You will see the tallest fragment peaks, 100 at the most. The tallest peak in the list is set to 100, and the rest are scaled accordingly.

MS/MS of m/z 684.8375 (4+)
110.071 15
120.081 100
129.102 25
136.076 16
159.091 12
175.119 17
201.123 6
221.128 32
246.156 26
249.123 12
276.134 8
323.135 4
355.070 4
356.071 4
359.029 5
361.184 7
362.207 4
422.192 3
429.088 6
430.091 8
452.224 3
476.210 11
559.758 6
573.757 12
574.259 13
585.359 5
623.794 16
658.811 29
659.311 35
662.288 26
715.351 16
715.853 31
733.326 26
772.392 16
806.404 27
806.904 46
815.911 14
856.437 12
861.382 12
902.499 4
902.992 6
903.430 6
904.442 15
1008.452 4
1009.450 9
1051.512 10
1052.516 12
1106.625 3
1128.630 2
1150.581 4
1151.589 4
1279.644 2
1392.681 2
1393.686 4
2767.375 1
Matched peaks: 175.119 [y1 +R] | 246.156 [y2 +A] | 361.184 [y3 +D] | 476.210 [y4 +D] | 662.288 [y5 +W] | 733.326 [y6 +A] | 861.382 [y7 +Q] | 1008.452 [y8 +F] | 1009.450 [b9] | 573.757 [b10^2+ +H] | 658.811 [b12^2+ +VA] | 715.351 [b13^2+ +L] | 323.135 [y5-17^2+] | 422.192 [y7-18^2+] | 806.404 [b15-18^2+] | 856.437 [b16-17^2+] | 201.123 [internal LS] | 276.134 [internal FQ] | 110.071 [H immonium] | 120.081 [F immonium] | 159.091 [W immonium] | 574.259 [b10^2+ M+1] | 659.311 [b12^2+ M+1] | 806.904 [b15-18^2+ M+1]
Assignment: NFAGNRFSDHVALLSVFQAWDDAR
Match confidence: 0.99
PTMs: none
Calculated mass: 2735.3204 Da
Matched intensity: 63%
Backbone bonds with an ion: 12 of 23
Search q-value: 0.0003

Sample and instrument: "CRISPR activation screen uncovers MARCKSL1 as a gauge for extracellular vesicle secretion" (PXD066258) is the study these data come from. In terms of species, the sample is from Homo sapiens. Digestion: trypsin. Fragmentation by HCD.